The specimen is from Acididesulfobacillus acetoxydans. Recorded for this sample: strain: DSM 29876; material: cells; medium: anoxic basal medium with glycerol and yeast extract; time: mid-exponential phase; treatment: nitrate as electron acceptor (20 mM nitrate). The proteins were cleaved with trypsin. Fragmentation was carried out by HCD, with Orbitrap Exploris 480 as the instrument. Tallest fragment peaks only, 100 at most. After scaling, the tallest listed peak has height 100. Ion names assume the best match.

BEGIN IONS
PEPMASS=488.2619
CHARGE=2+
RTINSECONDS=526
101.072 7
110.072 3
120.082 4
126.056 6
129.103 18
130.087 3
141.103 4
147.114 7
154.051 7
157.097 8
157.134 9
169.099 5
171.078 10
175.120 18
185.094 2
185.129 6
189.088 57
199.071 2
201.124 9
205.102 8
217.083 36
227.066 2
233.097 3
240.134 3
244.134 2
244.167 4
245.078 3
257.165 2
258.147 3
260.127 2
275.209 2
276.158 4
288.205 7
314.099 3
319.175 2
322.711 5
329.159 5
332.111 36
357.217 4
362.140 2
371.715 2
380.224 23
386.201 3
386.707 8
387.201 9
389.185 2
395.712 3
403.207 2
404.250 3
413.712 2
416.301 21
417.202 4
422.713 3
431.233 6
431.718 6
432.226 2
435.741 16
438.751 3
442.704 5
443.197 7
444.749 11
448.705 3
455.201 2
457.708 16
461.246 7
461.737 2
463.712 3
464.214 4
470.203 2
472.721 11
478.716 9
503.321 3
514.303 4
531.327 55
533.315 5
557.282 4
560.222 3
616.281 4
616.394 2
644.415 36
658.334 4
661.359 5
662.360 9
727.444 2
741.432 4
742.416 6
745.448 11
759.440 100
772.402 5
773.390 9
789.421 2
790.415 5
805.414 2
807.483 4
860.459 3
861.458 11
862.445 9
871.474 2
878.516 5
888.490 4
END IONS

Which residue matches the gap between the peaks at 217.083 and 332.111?
Between the peaks lies a gap of 115.028, matching aspartate (D), for which the residue mass is 115.027.

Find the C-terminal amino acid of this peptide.
Arginine, written R.

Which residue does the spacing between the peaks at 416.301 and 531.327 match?
The step is 115.026; aspartate (D) has residue mass 115.027 and matches it.

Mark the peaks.
mz,ion
759.440,y6
189.088,a2
531.327,y4
217.083,b2
332.111,b3
644.415,y5
380.224,y6^2
416.301,y3
175.120,y1
435.741,y7-H2O^2
444.749,y7^2
288.205,y2
742.416,y6-NH3
322.711,y5^2
888.490,y7
741.432,y6-H2O
514.303,y4-NH3
357.217,internal-IDK
245.078,internal-ED
314.099,b3-H2O
560.222,b5
371.715,y6-NH3^2
199.071,b2-H2O
257.165,y4-H2O^2
227.066,internal-ED-H2O

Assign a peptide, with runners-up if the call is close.
1) SEDIDKIR - very strong, 99%